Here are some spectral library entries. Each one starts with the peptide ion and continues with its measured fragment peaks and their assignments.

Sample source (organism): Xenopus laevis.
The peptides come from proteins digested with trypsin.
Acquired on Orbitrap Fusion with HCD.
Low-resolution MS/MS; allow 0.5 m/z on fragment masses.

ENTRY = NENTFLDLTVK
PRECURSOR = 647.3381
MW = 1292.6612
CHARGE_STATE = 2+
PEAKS
129.15: 910 (y1-H2O+); 130.05: 420;
136.08: 519; 147.07: 367 (y1+);
157.13: 351; 187.12: 486;
215.99: 999 (a2+); 219.20: 297;
226.09: 490 (b2-H2O+); 227.15: 322;
244.16: 570 (b2+); 247.18: 384;
341.12: 324 (b3-NH3+); 390.00: 240;
441.08: 223 (b4-H2O+); 442.35: 228 (y4-H2O+);
460.24: 239 (y4+); 477.21: 322;
485.66: 246; 517.13: 358;
558.21: 260 (y5-NH3+); 572.45: 230;
575.26: 377 (y5+); 577.26: 225;
601.33: 263; 654.85: 267;
688.36: 494 (y6+); 707.26: 494;
753.35: 233; 778.39: 334;
779.45: 224; 793.06: 220;
835.47: 429 (y7+); 836.51: 237 (y7+ M+1);
884.24: 216; 925.46: 256;
1006.54: 329; 1050.52: 296 (y9+);
1051.46: 336; 1190.63: 319
END
How sure: 99%